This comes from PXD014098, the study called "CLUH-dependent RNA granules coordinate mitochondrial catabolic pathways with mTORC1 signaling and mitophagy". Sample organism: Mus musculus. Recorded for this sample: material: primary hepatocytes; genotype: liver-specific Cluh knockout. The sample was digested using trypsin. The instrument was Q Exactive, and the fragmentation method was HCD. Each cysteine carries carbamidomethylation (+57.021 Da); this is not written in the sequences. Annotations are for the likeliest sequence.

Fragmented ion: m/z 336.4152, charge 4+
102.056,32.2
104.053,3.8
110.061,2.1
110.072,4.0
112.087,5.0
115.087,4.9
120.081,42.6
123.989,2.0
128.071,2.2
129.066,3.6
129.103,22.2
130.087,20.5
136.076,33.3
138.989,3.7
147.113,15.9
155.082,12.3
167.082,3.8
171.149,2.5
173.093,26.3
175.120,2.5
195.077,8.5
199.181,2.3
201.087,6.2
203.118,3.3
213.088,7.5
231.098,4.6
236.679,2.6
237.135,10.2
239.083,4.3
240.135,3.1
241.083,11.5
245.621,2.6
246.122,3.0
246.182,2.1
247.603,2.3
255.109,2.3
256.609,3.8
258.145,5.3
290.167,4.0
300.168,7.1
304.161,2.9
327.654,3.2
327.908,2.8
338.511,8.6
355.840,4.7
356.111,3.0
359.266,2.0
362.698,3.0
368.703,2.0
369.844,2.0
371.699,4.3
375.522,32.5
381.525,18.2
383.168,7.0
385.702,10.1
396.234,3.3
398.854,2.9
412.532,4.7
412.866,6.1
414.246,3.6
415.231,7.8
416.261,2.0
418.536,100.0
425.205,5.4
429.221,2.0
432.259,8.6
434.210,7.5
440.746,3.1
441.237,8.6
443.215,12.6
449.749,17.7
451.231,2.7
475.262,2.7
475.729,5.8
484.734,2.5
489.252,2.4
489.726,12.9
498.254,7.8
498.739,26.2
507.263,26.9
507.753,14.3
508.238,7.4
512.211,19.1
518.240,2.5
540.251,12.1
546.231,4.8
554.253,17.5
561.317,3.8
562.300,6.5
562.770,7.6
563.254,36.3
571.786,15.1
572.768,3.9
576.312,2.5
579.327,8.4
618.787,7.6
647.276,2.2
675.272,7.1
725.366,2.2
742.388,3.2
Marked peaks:
147.113  y1+
432.259  y3+
579.327  y4+
290.167  y4++
742.388  y5+
371.699  y5++
449.749  y6++
300.168  y6+++
507.263  y7++
338.511  y7+++
571.786  y8++
381.525  y8+++
201.087  b2+
129.103  y1-H2O+
130.087  y1-NH3+
258.145  y2-H2O+
414.246  y3-H2O+
415.231  y3-NH3+
561.317  y4-H2O+
562.300  y4-NH3+
725.366  y5-NH3+
440.746  y6-H2O++
441.237  y6-NH3++
498.254  y7-H2O++
173.093  a2+
102.056  immonium E
112.087  immonium R-NH3
120.081  immonium F
136.076  immonium Y
First choice: AEEDRYFREK [99%]
Modified residues: none; Monoisotopic mass: 1341.6313 Da; Bond coverage: 7 of 9; Protein match: ATPase inhibitor, mitochondrial (Atp5if1, O35143); Location: 53-62; Protein's organism: Mus musculus; Order taken from the database: A1-E2, R8-E9